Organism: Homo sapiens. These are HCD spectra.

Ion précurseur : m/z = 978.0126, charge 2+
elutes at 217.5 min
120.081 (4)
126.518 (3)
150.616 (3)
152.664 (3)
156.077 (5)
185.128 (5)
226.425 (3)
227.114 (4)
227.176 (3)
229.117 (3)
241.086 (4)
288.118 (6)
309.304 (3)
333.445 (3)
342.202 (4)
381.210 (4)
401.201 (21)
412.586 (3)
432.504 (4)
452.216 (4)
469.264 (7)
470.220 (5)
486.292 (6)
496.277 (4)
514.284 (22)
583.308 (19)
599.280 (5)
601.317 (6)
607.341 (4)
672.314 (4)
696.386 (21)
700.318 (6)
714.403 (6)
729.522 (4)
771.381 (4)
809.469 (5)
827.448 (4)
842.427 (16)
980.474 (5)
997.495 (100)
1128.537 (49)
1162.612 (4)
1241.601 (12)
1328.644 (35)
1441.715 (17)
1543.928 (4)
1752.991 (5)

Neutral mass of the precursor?
Using (m/z − 1.00728) × 2, the mass is 1954.011 Da.

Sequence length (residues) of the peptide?
The peptide has 19 residues.

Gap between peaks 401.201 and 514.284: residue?
Measured gap 113.083 versus residue mass 113.084: a match to leucine or isoleucine (L/I).

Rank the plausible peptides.
LATDLLSLMPSLTSGEVAH (prob. 0.99)

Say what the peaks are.
156.077,y1
227.114,y2
599.280,y6
700.318,y7
997.495,y10
1128.537,y11
1241.601,y12
1328.644,y13
1441.715,y14
185.128,b2
401.201,b4
514.284,b5
714.403,b7
496.277,b5-H2O
696.386,b7-H2O
809.469,b8-H2O
486.292,a5
227.176,int LL
229.117,int DL
288.118,int ATD
342.202,int DLL

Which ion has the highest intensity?
It is y10 at m/z 997.495: the last 10 residues (PSLTSGEVAH), charge 1+.

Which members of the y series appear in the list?
y1, y2, y6, y7, y10, y11, y12, y13 and y14.